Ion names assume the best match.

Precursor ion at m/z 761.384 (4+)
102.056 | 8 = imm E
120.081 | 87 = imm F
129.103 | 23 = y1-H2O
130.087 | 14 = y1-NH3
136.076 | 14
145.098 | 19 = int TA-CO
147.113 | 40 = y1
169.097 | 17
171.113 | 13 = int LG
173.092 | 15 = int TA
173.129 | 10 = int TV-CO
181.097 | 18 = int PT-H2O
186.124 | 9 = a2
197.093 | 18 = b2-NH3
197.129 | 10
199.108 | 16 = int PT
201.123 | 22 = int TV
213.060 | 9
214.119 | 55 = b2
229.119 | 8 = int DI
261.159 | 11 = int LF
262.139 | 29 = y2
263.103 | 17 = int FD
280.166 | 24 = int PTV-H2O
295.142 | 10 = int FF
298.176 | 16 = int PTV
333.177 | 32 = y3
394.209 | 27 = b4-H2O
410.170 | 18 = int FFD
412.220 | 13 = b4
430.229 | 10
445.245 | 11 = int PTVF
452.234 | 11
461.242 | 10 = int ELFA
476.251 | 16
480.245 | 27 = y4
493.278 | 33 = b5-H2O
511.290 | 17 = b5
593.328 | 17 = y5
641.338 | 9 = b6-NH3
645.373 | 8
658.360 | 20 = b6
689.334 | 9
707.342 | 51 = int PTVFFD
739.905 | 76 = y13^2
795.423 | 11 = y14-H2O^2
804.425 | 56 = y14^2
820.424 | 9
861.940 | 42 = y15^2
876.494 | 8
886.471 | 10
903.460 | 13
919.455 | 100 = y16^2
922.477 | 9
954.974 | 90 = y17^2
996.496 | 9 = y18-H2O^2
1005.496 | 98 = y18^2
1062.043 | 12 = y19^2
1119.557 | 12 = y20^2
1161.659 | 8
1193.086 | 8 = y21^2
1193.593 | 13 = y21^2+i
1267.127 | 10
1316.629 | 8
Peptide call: VNPTVFFDITADDEPLGRVSFELFADK
P(correct): 99%
Formula: C140H208N32O44
Calculated mass: 3041.5022 Da
Explained intensity: 88%
Source protein: Peptidyl-prolyl cis-trans isomerase A (Ppia, P17742)
Position in protein: 2-28
Protein's organism: Mus musculus

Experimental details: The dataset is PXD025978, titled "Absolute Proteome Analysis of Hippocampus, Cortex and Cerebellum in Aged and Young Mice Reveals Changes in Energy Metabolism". Derived from Mus musculus. The sample: strain: C57BL/10J; extract: SDS lysate, MED FASP LysC and trypsin digest. The peptides come from proteins digested with trypsin. MS/MS on Q Exactive HF, fragmentation by HCD.